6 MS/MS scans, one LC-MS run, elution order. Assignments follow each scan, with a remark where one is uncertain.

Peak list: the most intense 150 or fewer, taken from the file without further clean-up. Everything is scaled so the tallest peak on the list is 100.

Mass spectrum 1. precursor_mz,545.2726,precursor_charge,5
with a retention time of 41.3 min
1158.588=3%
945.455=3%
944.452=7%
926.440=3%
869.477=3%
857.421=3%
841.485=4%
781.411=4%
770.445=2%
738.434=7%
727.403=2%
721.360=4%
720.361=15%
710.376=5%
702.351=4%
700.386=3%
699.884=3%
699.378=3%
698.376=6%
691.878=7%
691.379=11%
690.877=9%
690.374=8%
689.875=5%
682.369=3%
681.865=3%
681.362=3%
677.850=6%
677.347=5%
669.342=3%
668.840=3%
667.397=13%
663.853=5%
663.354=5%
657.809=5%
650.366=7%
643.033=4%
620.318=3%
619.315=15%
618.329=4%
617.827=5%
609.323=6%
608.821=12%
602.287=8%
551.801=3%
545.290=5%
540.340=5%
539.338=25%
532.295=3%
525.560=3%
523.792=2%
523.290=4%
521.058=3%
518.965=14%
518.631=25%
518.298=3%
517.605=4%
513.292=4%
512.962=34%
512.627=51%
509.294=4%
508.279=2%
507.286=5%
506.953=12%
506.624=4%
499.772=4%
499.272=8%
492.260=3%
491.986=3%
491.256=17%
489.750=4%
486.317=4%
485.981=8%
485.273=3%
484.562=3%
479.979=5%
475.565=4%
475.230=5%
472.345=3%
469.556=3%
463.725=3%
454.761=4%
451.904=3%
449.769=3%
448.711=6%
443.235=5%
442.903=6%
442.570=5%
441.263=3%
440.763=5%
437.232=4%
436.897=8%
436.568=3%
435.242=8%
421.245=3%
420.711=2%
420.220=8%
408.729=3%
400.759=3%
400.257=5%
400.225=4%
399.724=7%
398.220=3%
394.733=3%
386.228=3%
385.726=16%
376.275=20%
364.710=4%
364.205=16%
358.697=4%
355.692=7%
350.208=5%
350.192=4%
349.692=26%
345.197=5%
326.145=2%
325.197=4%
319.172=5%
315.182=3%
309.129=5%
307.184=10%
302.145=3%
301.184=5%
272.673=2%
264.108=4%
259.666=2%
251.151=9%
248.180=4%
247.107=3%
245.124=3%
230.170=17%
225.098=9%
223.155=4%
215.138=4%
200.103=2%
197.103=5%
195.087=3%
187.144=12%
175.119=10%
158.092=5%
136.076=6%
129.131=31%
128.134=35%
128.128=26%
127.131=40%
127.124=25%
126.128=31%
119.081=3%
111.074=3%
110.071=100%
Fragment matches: 110.071 -> imm H | 111.074 -> imm H M+1 | 126.128 -> tag reporter | 127.124 -> tag reporter | 127.131 -> tag reporter | 128.128 -> tag reporter | 128.134 -> tag reporter | 129.131 -> tag reporter | 158.092 -> y(1)-NH3 | 175.119 -> y(1) | 230.170 -> whole tag | 245.124 -> y(2)-NH3 | 251.151 -> b(2)²⁺ | 302.145 -> y(3)-NH3 | 309.129 -> internal-HGN | 315.182 -> b(3)²⁺ | 319.172 -> y(3) | 326.145 -> internal-SHT | 345.197 -> b(1) | 349.692 -> b(4)-H3PO4²⁺ | 350.192 -> b(4)-H3PO4²⁺ M+1 | 398.220 -> b(5)-H3PO4²⁺ | 420.220 -> y(4) | 454.761 -> b(6)-H3PO4²⁺ | 463.725 -> y(9)-H2O²⁺ | 484.562 -> b(10)³⁺ | 491.256 -> y(5) | 492.260 -> y(5) M+1 | 523.290 -> b(7)-H3PO4²⁺ | 523.792 -> b(7)-H3PO4²⁺ M+1 | 551.801 -> b(8)-H3PO4²⁺ | 602.287 -> y(6)-NH3 | 608.821 -> b(9)-H3PO4²⁺ | 609.323 -> b(9)-H3PO4²⁺ M+1 | 619.315 -> y(6) | 620.318 -> y(6) M+1 | 657.809 -> b(9)²⁺ | 677.347 -> b(10)-H3PO4²⁺ | 677.850 -> b(10)-H3PO4²⁺ M+1 | 698.376 -> b(4)-H3PO4 | 699.378 -> b(4)-H3PO4 M+1 | 702.351 -> y(7)-H2O | 720.361 -> y(7) | 721.360 -> y(7) M+1 | 857.421 -> y(8) | 926.440 -> y(9)-H2O | 944.452 -> y(9) | 945.455 -> y(9) M+1 | 1158.588 -> y(11)
Interpretation: [TMT6plex]-DRQS[Phospho]PLHGNHITISHTQATGSR, probability 99%
Molecular formula: C107[13C]4H182N38[15N]O39P
Intensity explained: 46%
Order not shown by the fragments: S4-N9, T12-I13, G20-S21

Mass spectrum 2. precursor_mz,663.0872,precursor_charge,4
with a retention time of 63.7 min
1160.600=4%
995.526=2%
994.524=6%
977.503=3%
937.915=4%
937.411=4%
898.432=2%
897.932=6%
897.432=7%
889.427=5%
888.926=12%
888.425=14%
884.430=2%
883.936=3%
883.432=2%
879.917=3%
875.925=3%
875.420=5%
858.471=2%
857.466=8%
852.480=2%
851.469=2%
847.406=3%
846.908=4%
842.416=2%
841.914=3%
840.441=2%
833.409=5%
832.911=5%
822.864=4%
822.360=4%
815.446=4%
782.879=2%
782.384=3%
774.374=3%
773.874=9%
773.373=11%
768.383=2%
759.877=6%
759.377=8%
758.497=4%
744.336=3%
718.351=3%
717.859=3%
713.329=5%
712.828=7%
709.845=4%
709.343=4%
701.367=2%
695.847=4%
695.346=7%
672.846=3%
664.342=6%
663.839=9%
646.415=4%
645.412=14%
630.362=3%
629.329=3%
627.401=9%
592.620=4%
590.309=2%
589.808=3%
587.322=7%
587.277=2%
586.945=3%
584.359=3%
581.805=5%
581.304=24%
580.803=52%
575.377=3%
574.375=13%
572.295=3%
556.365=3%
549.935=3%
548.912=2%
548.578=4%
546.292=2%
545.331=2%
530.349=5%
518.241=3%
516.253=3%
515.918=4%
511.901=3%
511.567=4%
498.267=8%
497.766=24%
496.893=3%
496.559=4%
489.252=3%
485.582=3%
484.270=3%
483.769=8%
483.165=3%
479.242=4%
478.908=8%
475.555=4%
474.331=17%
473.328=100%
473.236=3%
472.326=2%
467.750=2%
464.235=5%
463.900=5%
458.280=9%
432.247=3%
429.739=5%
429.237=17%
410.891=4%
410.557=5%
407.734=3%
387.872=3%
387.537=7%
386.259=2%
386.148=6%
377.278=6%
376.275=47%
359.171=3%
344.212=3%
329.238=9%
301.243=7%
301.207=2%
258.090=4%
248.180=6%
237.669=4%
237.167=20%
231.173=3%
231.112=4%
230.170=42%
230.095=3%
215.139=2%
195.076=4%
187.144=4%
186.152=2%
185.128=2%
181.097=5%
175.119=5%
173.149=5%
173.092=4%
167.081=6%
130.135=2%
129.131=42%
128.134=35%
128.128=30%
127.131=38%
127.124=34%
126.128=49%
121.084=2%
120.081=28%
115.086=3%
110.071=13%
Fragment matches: 110.071 -> imm H | 120.081 -> imm F | 121.084 -> imm F M+1 | 126.128 -> tag reporter | 127.124 -> tag reporter | 127.131 -> tag reporter | 128.128 -> tag reporter | 128.134 -> tag reporter | 129.131 -> tag reporter | 130.135 -> tag reporter | 173.092 -> internal-AT | 185.128 -> internal-IA | 187.144 -> internal-TI-CO | 215.139 -> internal-TI | 230.095 -> internal-PC[Carbamidomethyl]-CO | 230.170 -> whole tag | 231.173 -> whole tag M+1 | 237.167 -> y(2)²⁺ | 237.669 -> y(2)²⁺ M+1 | 258.090 -> internal-PC[Carbamidomethyl] | 301.243 -> a(1) | 329.238 -> b(1) | 376.275 -> y(1) | 377.278 -> y(1) M+1 | 386.148 -> internal-PC[Carbamidomethyl]Q | 429.237 -> b(6)²⁺ | 429.739 -> b(6)²⁺ M+1 | 458.280 -> b(2) | 473.328 -> y(2) | 474.331 -> y(2) M+1 | 489.252 -> b(7)-NH3²⁺ | 497.766 -> b(7)²⁺ | 498.267 -> b(7)²⁺ M+1 | 546.292 -> b(8)²⁺ | 548.578 -> b(12)³⁺ | 548.912 -> b(12)³⁺ M+1 | 556.365 -> y(3)-H2O | 574.375 -> y(3) | 575.377 -> y(3) M+1 | 580.803 -> b(9)-H3PO4²⁺ | 581.304 -> b(9)-H3PO4²⁺ M+1 | 581.805 -> b(9)-H3PO4²⁺ M+2 | 587.322 -> b(3) | 627.401 -> y(4)-H2O | 629.329 -> b(10)-H3PO4²⁺ | 645.412 -> y(4) | 646.415 -> y(4) M+1 | 701.367 -> b(5) | 709.343 -> b(11)-H3PO4²⁺ | 709.845 -> b(11)-H3PO4²⁺ M+1 | 758.497 -> y(5) | 773.373 -> b(12)-H3PO4²⁺ | 773.874 -> b(12)-H3PO4²⁺ M+1 | 774.374 -> b(12)-H3PO4²⁺ M+2 | 822.360 -> b(12)²⁺ | 822.864 -> b(12)²⁺ M+1 | 840.441 -> b(6)-NH3 | 846.908 -> b(13)-H3PO4²⁺ | 847.406 -> b(13)-H3PO4²⁺ M+1 | 857.466 -> b(6) | 858.471 -> b(6) M+1 | 888.425 -> y(13)-NH3²⁺ | 888.926 -> y(13)-NH3²⁺ M+1 | 889.427 -> y(13)-NH3²⁺ M+2 | 897.432 -> b(14)-H3PO4²⁺ | 897.932 -> b(14)-H3PO4²⁺ M+1 | 898.432 -> b(14)-H3PO4²⁺ M+2 | 937.411 -> b(14)-H2O²⁺ | 937.915 -> b(14)-H2O²⁺ M+1 | 977.503 -> b(7)-NH3 | 994.524 -> b(7) | 995.526 -> b(7) M+1 | 1160.600 -> b(9)-H3PO4
Interpretation: [TMT6plex]-VEEGGRHPS[Phospho]PC[Carbamidomethyl]QFTIATPK[TMT6plex], probability 99%
Molecular formula: C107[13C]8H184N29[15N]2O36PS
Intensity explained: 76%
Order not shown by the fragments: S9-Q12, F13-T14

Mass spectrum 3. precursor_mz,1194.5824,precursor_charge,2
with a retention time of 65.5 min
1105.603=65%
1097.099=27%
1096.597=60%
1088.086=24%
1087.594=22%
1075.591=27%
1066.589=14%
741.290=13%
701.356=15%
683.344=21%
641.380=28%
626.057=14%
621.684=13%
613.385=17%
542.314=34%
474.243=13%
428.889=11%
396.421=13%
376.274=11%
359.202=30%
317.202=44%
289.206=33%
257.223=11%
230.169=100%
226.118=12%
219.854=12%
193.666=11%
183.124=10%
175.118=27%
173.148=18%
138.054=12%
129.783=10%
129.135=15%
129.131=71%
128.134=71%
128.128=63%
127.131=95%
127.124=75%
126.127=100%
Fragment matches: 126.127 -> tag reporter | 127.124 -> tag reporter | 127.131 -> tag reporter | 128.128 -> tag reporter | 128.134 -> tag reporter | 129.131 -> tag reporter | 129.135 -> tag reporter | 175.118 -> y(1) | 230.169 -> whole tag | 289.206 -> a(1) | 317.202 -> b(1) | 359.202 -> y(3) | 542.314 -> b(3) | 613.385 -> a(4) | 641.380 -> b(4) | 683.344 -> y(7)-H2O | 701.356 -> y(7)
Interpretation: [TMT6plex]-SPQVLGS[Phospho]SLSVRS[Phospho]PTGSPSR, probability 20%; [TMT6plex]-SPQVLGSS[Phospho]LSVRS[Phospho]PTGSPSR, probability 20%; [TMT6plex]-SPQVLGSSLS[Phospho]VRS[Phospho]PTGSPSR, probability 20%; [TMT6plex]-SPQVLGSSLSVRS[Phospho]PTGS[Phospho]PSR, probability 15%; other, probability 25%

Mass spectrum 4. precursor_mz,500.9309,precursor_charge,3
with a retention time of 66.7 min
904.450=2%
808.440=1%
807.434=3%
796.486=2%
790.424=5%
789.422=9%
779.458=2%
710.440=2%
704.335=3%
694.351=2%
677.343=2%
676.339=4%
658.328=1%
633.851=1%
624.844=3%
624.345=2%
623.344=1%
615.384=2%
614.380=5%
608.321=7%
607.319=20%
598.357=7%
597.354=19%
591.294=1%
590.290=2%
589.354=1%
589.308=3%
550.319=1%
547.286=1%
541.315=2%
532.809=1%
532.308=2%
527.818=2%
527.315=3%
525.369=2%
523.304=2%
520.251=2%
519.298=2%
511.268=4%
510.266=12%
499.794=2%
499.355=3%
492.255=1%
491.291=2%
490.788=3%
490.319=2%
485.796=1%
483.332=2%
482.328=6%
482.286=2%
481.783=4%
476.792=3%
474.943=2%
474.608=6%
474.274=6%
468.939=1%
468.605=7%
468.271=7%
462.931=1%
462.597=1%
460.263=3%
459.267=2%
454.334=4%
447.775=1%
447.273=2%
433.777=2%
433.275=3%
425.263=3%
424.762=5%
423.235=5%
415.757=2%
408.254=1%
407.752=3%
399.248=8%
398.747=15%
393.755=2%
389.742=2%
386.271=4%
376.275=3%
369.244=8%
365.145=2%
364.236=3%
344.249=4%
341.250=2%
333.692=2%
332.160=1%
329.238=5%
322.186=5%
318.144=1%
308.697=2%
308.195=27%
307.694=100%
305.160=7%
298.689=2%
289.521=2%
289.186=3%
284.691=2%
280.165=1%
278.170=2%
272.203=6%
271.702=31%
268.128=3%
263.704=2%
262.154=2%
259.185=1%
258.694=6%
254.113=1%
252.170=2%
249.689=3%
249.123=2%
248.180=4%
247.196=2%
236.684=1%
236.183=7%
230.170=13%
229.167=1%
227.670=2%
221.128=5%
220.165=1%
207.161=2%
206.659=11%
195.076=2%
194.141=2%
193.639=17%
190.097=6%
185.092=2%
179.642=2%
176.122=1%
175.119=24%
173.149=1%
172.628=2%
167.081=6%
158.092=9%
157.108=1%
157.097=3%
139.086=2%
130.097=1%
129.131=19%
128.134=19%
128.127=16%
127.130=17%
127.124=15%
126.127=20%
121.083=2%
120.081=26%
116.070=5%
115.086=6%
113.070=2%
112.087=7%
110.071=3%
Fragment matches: 112.087 -> imm R-NH3 | 120.081 -> imm F | 121.083 -> imm F M+1 | 126.127 -> tag reporter | 127.124 -> tag reporter | 127.130 -> tag reporter | 128.127 -> tag reporter | 128.134 -> tag reporter | 129.131 -> tag reporter | 157.097 -> internal-PS-CO | 157.108 -> y(1)-H2O | 158.092 -> y(1)-NH3 | 167.081 -> internal-PS-H2O | 175.119 -> y(1) | 176.122 -> y(1) M+1 | 185.092 -> internal-PS | 193.639 -> b(1)²⁺ | 194.141 -> b(1)²⁺ M+1 | 221.128 -> internal-TF-CO | 230.170 -> whole tag | 249.123 -> internal-TF | 298.689 -> b(3)-H2O²⁺ | 305.160 -> y(2)-NH3 | 307.694 -> b(3)²⁺ | 308.195 -> b(3)²⁺ M+1 | 308.697 -> b(3)²⁺ M+2 | 322.186 -> y(2) | 364.236 -> b(4)²⁺ | 386.271 -> b(1) | 398.747 -> b(5)-H3PO4²⁺ | 399.248 -> b(5)-H3PO4²⁺ M+1 | 423.235 -> y(3) | 447.273 -> b(6)-H3PO4²⁺ | 447.775 -> b(6)-H3PO4²⁺ M+1 | 468.271 -> precursor-H3PO4³⁺ | 468.605 -> precursor-H3PO4³⁺ M+1 | 468.939 -> precursor-H3PO4³⁺ M+2 | 482.328 -> b(2)-NH3 | 483.332 -> b(2)-NH3 M+1 | 490.788 -> b(7)-H3PO4²⁺ | 491.291 -> b(7)-H3PO4²⁺ M+1 | 492.255 -> y(4)-H2O | 510.266 -> y(4) | 511.268 -> y(4) M+1 | 541.315 -> b(8)-H3PO4²⁺ | 589.308 -> y(5)-H2O | 590.290 -> y(5)-NH3 | 591.294 -> y(5)-NH3 M+1 | 597.354 -> b(3)-NH3 | 598.357 -> b(3)-NH3 M+1 | 607.319 -> y(5) | 608.321 -> y(5) M+1 | 614.380 -> b(3) | 615.384 -> b(3) M+1 | 676.339 -> y(6)-H3PO4 | 677.343 -> y(6)-H3PO4 M+1 | 710.440 -> b(4)-NH3 | 789.422 -> y(7)-H3PO4 | 790.424 -> y(7)-H3PO4 M+1 | 796.486 -> b(5)-H3PO4 | 904.450 -> y(8)-H3PO4
Interpretation: [TMT6plex]-RIDIS[Phospho]PSTFR, probability 99%
Molecular formula: C60[13C]4H107N17[15N]O21P
Intensity explained: 67%
Order not shown by the fragments: I2-D3

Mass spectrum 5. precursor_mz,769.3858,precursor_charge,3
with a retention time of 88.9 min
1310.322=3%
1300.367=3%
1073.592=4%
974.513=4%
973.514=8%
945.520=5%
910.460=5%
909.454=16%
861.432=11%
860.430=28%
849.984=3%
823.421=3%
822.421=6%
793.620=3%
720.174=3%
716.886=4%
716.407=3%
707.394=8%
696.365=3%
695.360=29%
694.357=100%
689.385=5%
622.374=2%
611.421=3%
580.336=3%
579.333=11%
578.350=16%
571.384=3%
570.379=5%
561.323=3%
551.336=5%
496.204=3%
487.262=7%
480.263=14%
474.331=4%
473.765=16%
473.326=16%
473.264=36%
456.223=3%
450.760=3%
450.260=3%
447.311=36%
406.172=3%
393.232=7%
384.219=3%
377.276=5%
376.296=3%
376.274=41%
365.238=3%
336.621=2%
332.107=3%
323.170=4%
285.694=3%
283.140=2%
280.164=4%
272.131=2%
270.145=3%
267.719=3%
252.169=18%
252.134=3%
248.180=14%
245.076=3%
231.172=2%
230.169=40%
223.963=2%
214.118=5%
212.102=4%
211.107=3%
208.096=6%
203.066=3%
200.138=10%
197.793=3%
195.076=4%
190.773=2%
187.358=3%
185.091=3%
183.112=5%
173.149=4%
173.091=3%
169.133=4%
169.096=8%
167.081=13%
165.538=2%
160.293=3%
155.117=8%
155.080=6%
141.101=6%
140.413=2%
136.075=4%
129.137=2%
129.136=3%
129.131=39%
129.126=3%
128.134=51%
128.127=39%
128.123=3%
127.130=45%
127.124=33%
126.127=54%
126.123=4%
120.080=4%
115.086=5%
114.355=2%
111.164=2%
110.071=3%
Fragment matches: 126.123 -> tag reporter | 126.127 -> tag reporter | 127.124 -> tag reporter | 127.130 -> tag reporter | 128.123 -> tag reporter | 128.127 -> tag reporter | 128.134 -> tag reporter | 129.126 -> tag reporter | 129.131 -> tag reporter | 129.136 -> tag reporter | 129.137 -> tag reporter | 136.075 -> imm Y | 203.066 -> internal-SD | 214.118 -> internal-VN | 230.169 -> whole tag | 231.172 -> whole tag M+1 | 245.076 -> internal-DE | 332.107 -> internal-SDE | 365.238 -> a(1) | 376.274 -> y(1) | 377.276 -> y(1) M+1 | 393.232 -> b(1) | 447.311 -> y(2) | 480.263 -> b(2) | 551.336 -> a(3) | 561.323 -> b(3)-H2O | 578.350 -> y(3) | 579.333 -> b(3) | 580.336 -> b(3) M+1 | 689.385 -> y(4)-H2O | 694.357 -> b(4) | 695.360 -> b(4) M+1 | 696.365 -> b(4) M+2 | 707.394 -> y(4) | 822.421 -> y(5) | 823.421 -> y(5) M+1 | 860.430 -> b(6)-H3PO4 | 861.432 -> b(6)-H3PO4 M+1 | 909.454 -> y(6) | 910.460 -> y(6) M+1 | 973.514 -> b(7)-H3PO4 | 974.513 -> b(7)-H3PO4 M+1
Interpretation: [TMT6plex]-YSVDPS[Phospho]IVNISDEMAK[TMT6plex], probability 99%
Molecular formula: C92[13C]8H163N20[15N]2O35PS
Intensity explained: 69%
Order not shown by the fragments: P5-I10

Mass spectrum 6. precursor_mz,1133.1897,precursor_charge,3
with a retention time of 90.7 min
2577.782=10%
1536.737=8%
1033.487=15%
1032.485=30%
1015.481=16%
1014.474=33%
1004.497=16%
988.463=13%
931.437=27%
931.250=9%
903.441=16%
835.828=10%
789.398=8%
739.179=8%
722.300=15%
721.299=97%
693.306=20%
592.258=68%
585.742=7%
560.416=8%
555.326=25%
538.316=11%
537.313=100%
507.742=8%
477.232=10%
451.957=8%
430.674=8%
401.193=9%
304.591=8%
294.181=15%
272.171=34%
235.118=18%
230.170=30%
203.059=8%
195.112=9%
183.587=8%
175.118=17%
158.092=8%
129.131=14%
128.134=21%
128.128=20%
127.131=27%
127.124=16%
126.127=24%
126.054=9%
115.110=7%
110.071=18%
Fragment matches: 110.071 -> imm H | 126.127 -> tag reporter | 127.124 -> tag reporter | 127.131 -> tag reporter | 128.128 -> tag reporter | 128.134 -> tag reporter | 129.131 -> tag reporter | 158.092 -> y(1)-NH3 | 175.118 -> y(1) | 195.112 -> internal-PP | 230.170 -> whole tag | 235.118 -> internal-PH | 272.171 -> y(2) | 477.232 -> b(2) | 537.313 -> y(5)-H3PO4 | 538.316 -> y(5)-H3PO4 M+1 | 592.258 -> b(3) | 693.306 -> a(4) | 721.299 -> b(4) | 722.300 -> b(4) M+1 | 789.398 -> y(7)-H3PO4 | 903.441 -> a(6) | 931.437 -> b(6) | 1014.474 -> b(7)-H2O | 1015.481 -> b(7)-H2O M+1 | 1032.485 -> b(7) | 1033.487 -> b(7) M+1
Interpretation: [TMT6plex]-SC[Carbamidomethyl]DEPLTPPPHS[Phospho]PTSMLQLIHDPVS[Phospho]PR, probability 60%; [TMT6plex]-SC[Carbamidomethyl]DEPLTPPPHSPTS[Phospho]MLQLIHDPVS[Phospho]PR, probability 15%; [TMT6plex]-SC[Carbamidomethyl]DEPLTPPPHSPT[Phospho]SMLQLIHDPVS[Phospho]PR, probability 10%; other, probability 15%

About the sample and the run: Organism: Homo sapiens. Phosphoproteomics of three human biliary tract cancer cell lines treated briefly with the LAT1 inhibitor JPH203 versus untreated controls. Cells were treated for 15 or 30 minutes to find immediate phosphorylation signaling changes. Sample conditions: material: biliary tract cancer cells; strain: KKU-100; time: 15 min; extract: Fe(III)-IMAC phosphopeptide enrichment. The proteins had been digested by trypsin. MS/MS acquired on Q Exactive.